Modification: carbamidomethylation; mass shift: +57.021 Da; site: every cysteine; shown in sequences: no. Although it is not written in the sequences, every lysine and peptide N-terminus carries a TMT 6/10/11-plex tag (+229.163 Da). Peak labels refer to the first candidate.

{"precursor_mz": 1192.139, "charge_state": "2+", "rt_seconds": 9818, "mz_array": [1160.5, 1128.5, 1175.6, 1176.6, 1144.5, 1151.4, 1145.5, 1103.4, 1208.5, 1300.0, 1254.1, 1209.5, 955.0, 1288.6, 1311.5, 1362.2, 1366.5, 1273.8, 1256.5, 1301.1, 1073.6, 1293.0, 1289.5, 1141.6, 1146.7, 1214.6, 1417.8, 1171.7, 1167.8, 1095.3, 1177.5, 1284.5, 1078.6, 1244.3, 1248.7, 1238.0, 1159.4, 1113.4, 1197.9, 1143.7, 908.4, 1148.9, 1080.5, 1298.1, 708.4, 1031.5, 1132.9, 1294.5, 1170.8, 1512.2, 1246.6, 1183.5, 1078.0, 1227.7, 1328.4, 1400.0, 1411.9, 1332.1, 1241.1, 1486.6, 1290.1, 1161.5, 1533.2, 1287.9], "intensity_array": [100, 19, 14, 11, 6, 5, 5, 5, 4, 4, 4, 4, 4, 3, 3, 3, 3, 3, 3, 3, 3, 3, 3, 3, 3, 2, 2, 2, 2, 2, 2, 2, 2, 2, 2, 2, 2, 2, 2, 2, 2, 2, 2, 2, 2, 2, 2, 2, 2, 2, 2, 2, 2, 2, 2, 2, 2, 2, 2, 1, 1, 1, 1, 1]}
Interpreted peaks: 1078.6 (y8), 1095.3 (b9), 1175.6 (y9), 1176.6 (y9 isotope), 1208.5 (b10), 1209.5 (b10 isotope), 1288.6 (y10), 1289.5 (y10 isotope), 1417.8 (y11)
Assignment: SM[+15.9949]M[+15.9949]GGGLAEIPGLSINFAK (0.90)
Modified residues: oxidation on M2 and oxidation on M3
Theoretical neutral mass: 2382.2693 Da
Share of listed intensity explained: 16%
Bonds covered: 4 of 18
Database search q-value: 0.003
Neutral mass: 2382.263 Da
Order not shown by the fragments: S1-A8, G12-K19

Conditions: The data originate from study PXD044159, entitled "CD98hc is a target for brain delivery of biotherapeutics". This one is from Homo sapiens. Proteins were digested with trypsin. Spectra from Orbitrap Fusion, fragmentation method CID. Fragment tolerance: 0.5 m/z.